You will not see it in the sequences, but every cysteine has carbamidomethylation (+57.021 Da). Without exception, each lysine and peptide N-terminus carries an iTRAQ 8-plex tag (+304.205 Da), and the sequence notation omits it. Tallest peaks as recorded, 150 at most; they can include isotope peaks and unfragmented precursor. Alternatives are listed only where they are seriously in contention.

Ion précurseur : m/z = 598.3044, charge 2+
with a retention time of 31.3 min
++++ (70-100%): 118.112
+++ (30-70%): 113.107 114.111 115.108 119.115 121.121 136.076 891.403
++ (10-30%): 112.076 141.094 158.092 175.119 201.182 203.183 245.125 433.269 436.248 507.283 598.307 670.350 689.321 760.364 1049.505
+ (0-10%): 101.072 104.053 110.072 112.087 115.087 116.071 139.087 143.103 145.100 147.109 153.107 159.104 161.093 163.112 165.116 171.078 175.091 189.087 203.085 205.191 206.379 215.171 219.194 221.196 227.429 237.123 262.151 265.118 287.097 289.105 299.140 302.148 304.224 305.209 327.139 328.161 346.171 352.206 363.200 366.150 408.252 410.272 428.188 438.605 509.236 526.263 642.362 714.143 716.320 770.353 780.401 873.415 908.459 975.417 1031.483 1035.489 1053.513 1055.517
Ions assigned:
  175.12 y1 +R
  262.15 y2 +S
  363.20 y3 +T
  526.26 y4 +Y
  689.32 y5 +Y
  760.36 y6 +A
  436.25 b1 +M
  507.28 b2 +A
  670.35 b3 +Y
  158.09 y1-NH3
  245.13 y2-NH3
  346.17 y3-NH3
  509.24 y4-NH3
  408.25 a1
  642.36 a3
  598.31 precursor++
  104.05 immonium M
  112.09 immonium R-NH3
  136.08 immonium Y
  113.11 reporter
  114.11 reporter
  115.11 reporter
  118.11 reporter
  119.12 reporter
  121.12 reporter
Peptide matches:
* MAYYTSR [near certain, 99%]
Theoretical neutral mass: 1194.6010 Da
Share of listed intensity explained: 63%
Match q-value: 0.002
Measured neutral mass: 1194.594 Da
Stretches of unproven order: none

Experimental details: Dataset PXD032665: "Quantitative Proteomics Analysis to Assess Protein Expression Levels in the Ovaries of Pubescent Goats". The origin of the sample is Capra hircus. The proteins were cleaved with trypsin. Instrument used: Q Exactive HF.